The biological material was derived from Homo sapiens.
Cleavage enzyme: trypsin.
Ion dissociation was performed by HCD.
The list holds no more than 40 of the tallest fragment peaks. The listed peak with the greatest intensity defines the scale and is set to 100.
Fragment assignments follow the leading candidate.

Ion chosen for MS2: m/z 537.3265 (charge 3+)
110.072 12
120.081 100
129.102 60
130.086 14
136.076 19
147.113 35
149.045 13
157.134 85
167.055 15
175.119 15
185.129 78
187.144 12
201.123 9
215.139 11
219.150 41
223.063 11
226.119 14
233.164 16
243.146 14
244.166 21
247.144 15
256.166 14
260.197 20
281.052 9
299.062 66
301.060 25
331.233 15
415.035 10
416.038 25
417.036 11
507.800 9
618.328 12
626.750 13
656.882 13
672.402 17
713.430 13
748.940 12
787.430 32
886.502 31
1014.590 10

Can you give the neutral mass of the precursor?
1608.958 Da = 3 × (m/z − 1.00728).

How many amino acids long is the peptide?
The peptide has 16 residues.

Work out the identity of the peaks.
[(147.113, "y1"), (260.197, "y2"), (331.233, "y3"), (672.402, "y7"), (787.430, "y8"), (886.502, "y9"), (1014.590, "y10"), (507.800, "y10^2"), (656.882, "y13^2"), (713.430, "y14^2"), (748.940, "y15^2"), (185.129, "b2"), (129.102, "y1-H2O"), (130.086, "y1-NH3"), (157.134, "a2"), (256.166, "int(ALA)")]

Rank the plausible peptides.
* IALALNKVDGANVALK: firm, 99%

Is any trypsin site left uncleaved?
1 skipped, after K7.

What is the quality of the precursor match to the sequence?
m/z calculated: 537.3260. Resulting error: +0.9 ppm.

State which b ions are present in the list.
b2.

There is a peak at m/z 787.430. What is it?
The signal at m/z 787.430 corresponds to y8, namely the last 8 residues (DGANVALK), charge 1+.